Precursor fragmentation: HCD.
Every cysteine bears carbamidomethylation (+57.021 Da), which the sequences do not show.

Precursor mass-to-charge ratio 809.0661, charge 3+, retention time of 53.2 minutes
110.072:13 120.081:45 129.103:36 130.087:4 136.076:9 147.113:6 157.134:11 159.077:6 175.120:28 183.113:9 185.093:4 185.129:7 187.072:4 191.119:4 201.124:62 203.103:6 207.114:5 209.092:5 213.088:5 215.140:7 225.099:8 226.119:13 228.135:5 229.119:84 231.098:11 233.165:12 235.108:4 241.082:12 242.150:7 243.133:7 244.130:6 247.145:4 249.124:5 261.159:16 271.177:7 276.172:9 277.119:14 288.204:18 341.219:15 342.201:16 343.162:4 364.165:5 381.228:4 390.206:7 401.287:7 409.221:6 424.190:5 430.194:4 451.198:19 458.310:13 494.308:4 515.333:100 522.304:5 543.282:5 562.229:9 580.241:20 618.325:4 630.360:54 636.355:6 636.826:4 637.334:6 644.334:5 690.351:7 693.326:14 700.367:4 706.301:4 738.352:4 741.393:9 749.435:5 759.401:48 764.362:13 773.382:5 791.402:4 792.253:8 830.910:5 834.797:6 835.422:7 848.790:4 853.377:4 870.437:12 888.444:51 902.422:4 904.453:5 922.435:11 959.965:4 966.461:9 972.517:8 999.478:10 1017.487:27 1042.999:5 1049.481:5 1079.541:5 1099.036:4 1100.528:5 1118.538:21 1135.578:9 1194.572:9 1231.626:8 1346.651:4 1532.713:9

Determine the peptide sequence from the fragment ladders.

The 3+ precursor at m/z 809.0661 corresponds to a neutral mass of 2424.176 Da.

y ladder, starting at 19.018 for water plus a proton, read from the C-terminus:
y1 175.120: +156.102 = R
y2 288.204: +113.084 = L/I
y3 401.287: +113.083 = L/I
y4 458.310: +57.023 = G
y5 515.333: +57.023 = G
y6 630.360: +115.027 = D
y7 759.401: +129.041 = E
y8 888.444: +129.043 = E
y9 1017.487: +129.043 = E
y10 1118.538: +101.051 = T
y11 1231.626: +113.088 = L/I
y12 1346.651: +115.025 = D
y? 1532.713: +186.062 = maybe W, or A + D, or E + G; order not shown
From: last y ion; to: whole peptide (MH+); difference: 892.47 = a gap, left open

b ladder, starting at 1.007 for a proton, read from the N-terminus:
b2 229.119: +228.112 = maybe D + L/I, or E + V, or M + P; order not shown
b3 342.201: +113.082 = L/I
b? 1079.541: +737.340 = a gap, left open
b? 1194.572: +115.031 = D

Across the two ladders, b 342.201 to the complement of y 1532.713: 551.28 = a gap, left open

So far the sequence reads <gap 228.112>L<gap 551.28><gap 186.062>DLTEEEDGGLLR, with masses in place of the unread parts. L is written for L/I.

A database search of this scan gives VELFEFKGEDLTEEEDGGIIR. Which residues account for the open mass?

- VE: calculated 228.111, observed 228.112
- FEFK: calculated 551.274, observed 551.28
- GE: calculated 186.064, observed 186.062
Whole peptide: calculated 2424.170 Da, measured 2424.176.

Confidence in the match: high
Ions assigned: y1 = 175.120; y2 = 288.204; y3 = 401.287; y4 = 458.310; y5 = 515.333; y6 = 630.360; y7 = 759.401; y8 = 888.444; y9 = 1017.487; y10 = 1118.538; y11 = 1231.626; y12 = 1346.651; y13++ = 738.352; y14 = 1532.713; y15++ = 830.910; y19++ = 1099.036; b2 = 229.119; b3 = 342.201; b9 = 1079.541; b10 = 1194.572; y2-NH3 = 271.177; y7-H2O = 741.393; y8-H2O = 870.437; y9-H2O = 999.478; y10-H2O = 1100.528; y17-H2O++ = 959.965; a2 = 201.124; internal-GE-CO = 159.077; internal-GE = 187.072; internal-TE-CO = 203.103; internal-TE-H2O = 213.088; internal-LT = 215.140; internal-GGI = 228.135; internal-TE = 231.098; internal-LF-CO = 233.165; internal-EL = 243.133; internal-FE-CO = 249.124; internal-LF = 261.159; internal-FK = 276.172; internal-FE = 277.119; internal-GGII = 341.219; internal-DGGI = 343.162; internal-ELF = 390.206; internal-FEF = 424.190; internal-KGED = 430.194; imm(F) = 120.081